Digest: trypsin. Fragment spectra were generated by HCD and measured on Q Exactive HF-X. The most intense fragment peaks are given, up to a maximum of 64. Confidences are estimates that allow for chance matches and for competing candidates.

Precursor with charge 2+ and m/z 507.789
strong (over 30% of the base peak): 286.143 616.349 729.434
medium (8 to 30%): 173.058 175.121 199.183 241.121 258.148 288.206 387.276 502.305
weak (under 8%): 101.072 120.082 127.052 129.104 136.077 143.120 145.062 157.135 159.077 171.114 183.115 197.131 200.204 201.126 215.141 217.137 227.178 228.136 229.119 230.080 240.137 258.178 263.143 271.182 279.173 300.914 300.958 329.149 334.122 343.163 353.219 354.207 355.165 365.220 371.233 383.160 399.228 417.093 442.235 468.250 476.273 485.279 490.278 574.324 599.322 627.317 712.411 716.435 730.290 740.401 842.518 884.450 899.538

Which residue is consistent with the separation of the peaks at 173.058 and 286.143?
Taking the difference yields 113.085, in agreement with leucine or isoleucine (L/I), residue mass 113.084.

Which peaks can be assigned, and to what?
y1 +R at 175.121, y2 +L at 288.206, y3 +V at 387.276, y4 +D at 502.305, y5 +N at 616.349, y6 +L at 729.434, y6²⁺ at 365.220, y7 +L at 842.518, y8 +G at 899.538, b2 +N(+0.98)G at 173.058, b3 +L at 286.143, b4 +L at 399.228, y2-NH3 at 271.182, y4-NH3 at 485.279, y5-NH3 at 599.322, y6-NH3 at 712.411, a2 at 145.062, a3 at 258.148, a4 at 371.233, GL-CO internal at 143.120, GL internal at 171.114, LL-CO internal at 199.183, LL internal at 227.178, LN internal at 228.136, ND internal at 230.080, NDV internal at 329.149, LND internal at 343.163, LNDV internal at 442.235

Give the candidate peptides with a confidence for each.
N(+0.98)GLLNDVLR
Posterior probability: 0.99

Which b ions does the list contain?
b2, b3 and b4.

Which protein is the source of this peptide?
GTP diphosphokinase (KII88_00940, A0AB35FWK3, Leuconostoc gelidum), residues 680 to 688; the same sequence is also encoded elsewhere (other genes: 2).

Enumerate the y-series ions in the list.
y1, y2, y3, y4, y5, y6, y7 and y8.

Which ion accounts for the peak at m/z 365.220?
The ion observed at m/z 365.220 is y6²⁺. It represents the last 6 residues (LNDVLR), charge 2+.